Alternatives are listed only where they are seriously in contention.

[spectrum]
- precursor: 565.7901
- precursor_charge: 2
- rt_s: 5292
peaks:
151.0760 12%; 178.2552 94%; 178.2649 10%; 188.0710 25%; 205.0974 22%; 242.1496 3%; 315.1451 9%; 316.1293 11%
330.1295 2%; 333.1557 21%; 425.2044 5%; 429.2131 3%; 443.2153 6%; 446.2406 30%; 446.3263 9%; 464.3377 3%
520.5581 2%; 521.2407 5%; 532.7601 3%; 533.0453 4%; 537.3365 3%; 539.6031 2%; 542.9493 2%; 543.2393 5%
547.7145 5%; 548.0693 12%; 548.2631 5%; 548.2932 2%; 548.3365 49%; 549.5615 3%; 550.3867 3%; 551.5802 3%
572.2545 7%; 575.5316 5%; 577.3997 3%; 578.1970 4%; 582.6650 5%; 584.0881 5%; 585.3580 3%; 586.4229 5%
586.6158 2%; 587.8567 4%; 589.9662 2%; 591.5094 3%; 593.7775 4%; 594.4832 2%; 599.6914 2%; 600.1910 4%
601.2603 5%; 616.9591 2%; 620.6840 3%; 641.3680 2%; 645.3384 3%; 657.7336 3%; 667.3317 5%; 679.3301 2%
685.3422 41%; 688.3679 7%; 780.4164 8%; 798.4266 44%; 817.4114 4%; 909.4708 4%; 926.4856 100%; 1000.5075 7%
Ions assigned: 205.0974 y1, 242.1496 LQ internal, 315.1451 y2-H2O, 316.1293 y2-NH3, 330.1295 AEE internal, 333.1557 y2, 425.2044 b4-H2O, 429.2131 y3-NH3, 443.2153 b4, 446.2406 y3, 572.2545 b5, 667.3317 b6-H2O, 685.3422 b6, 688.3679 y5, 780.4164 b7-H2O, 798.4266 b7, 817.4114 y6, 926.4856 b8
Call: ELAEELLQW
Probability correct: 99%
Molecular formula: C52H79N11O17
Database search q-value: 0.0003
Taxon: Homo sapiens
Measured neutral mass: 1129.566 Da
Order taken from the database: E1-A3

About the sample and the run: The sample comes from Homo sapiens. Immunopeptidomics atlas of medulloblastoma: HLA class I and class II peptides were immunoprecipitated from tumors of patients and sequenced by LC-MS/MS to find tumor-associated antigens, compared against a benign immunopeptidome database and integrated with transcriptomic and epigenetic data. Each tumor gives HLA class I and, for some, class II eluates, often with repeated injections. Sample details: material: brain tumor tissue; clinical group: medulloblastoma; extract: HLA class I immunoprecipitation (W6/32). Sample preparation did not include digestion with a protease. The instrument was Orbitrap Fusion Lumos, and the fragmentation method was CID.